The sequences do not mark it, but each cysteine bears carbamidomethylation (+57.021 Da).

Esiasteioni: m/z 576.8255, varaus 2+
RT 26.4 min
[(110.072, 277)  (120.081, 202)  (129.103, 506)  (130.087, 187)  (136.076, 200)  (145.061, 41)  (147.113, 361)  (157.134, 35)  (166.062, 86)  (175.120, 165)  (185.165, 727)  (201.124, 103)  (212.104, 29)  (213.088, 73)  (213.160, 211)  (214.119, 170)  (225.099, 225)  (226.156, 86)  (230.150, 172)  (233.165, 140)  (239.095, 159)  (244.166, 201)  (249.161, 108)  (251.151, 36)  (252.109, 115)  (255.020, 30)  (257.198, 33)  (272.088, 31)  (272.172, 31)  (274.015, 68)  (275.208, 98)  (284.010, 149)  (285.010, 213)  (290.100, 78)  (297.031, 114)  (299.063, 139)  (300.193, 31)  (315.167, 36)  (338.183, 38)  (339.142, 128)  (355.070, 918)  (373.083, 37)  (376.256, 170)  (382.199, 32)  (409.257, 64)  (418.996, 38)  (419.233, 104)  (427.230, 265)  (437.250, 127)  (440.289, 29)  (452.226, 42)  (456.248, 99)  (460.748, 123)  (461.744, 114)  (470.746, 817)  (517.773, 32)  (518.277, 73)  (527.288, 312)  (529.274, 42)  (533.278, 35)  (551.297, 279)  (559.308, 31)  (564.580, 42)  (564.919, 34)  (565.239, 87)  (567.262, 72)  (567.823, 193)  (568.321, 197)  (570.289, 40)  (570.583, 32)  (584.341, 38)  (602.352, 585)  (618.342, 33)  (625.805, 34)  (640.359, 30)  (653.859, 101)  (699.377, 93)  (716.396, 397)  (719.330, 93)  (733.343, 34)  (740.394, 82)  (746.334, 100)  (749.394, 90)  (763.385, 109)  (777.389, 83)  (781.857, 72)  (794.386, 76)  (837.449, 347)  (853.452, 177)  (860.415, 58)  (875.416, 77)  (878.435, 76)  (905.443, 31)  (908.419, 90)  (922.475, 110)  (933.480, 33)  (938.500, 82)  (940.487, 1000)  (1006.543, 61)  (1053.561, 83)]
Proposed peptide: VISHNPETKK, high, 99%
Mods: none
Theoretical neutral mass: 1151.6299 Da
Precursor mass error: +5.7 ppm
Matched intensity: 59%
Bond coverage: 8 of 9
From protein: Large ribosomal subunit protein uL2 (RPL8, P62917)
Location: 136-145
Organism: Homo sapiens
Observed mass: 1151.636 Da
Order not shown by the fragments: P6-E7
What each peak is:
m/z 110.072: immonium H
m/z 129.103: y1-H2O
m/z 130.087: y1-NH3
m/z 147.113: y1
m/z 185.165: a2
m/z 201.124: internal-IS
m/z 212.104: internal-NP
m/z 213.160: b2
m/z 225.099: internal-SH
m/z 230.150: internal-TK
m/z 252.109: internal-HN
m/z 257.198: y2-H2O
m/z 275.208: y2
m/z 300.193: b3
m/z 338.183: internal-ISH
m/z 339.142: internal-SHN
m/z 376.256: y3
m/z 409.257: a4
m/z 427.230: y7++
m/z 437.250: b4
m/z 452.226: internal-ISHN
m/z 456.248: internal-PETK
m/z 461.744: y8-H2O++
m/z 470.746: y8++
m/z 527.288: y9++
m/z 533.278: b5-H2O
m/z 551.297: b5
m/z 567.823: precursor-H2O++
m/z 568.321: precursor-H2O++ 13C
m/z 584.341: y5-H2O
m/z 602.352: y5
m/z 716.396: y6
m/z 749.394: a7
m/z 777.389: b7
m/z 853.452: y7
m/z 878.435: b8
m/z 922.475: y8-H2O
m/z 940.487: y8
m/z 1006.543: b9
m/z 1053.561: y9

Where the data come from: Species sampled: Homo sapiens. Fragmentation = HCD.